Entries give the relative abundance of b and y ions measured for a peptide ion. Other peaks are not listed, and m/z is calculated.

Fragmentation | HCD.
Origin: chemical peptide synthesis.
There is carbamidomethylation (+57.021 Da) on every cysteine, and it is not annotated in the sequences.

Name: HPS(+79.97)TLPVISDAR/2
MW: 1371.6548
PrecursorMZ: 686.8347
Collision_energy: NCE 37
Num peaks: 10
175.119 220 y1
235.119 999 b2
246.156 909 y2
361.183 30 y3
448.215 70 y4
561.299 50 y5
616.249 30 b5
757.420 609 y7
870.504 120 y8
971.552 220 y9

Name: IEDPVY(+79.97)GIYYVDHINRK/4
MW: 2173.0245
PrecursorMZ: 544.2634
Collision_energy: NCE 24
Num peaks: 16
147.113 30 y1
243.134 80 b2
403.212 120 y9+++
441.251 100 y7++
455.214 50 b4
522.783 290 y8++
540.924 70 y12+++
554.282 240 b5
604.315 999 y9++
606.298 60 y14+++
660.857 80 y10++
667.400 30 y5
689.367 390 y11++
810.882 220 y12++
854.333 350 b7
967.417 70 b8

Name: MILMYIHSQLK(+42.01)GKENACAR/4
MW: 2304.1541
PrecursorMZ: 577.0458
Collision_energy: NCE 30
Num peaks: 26
175.119 30 y1
245.132 470 b2
358.216 70 b3
424.706 20 y7++
453.217 50 y8++
477.224 20 y4
514.260 270 y13+++
538.269 70 y9++
551.955 120 y14+++
591.267 90 y5
594.811 50 y10++
606.309 400 y15+++
649.989 440 y16+++
658.841 20 y11++
687.684 999 y17+++
702.357 380 y12++
720.309 150 y6
725.378 150 y18+++
770.886 749 y13++
793.433 20 b13++
827.428 250 y14++
905.426 160 y8
908.960 390 y15++
974.480 180 y16++
1031.022 20 y17++
1075.531 30 y9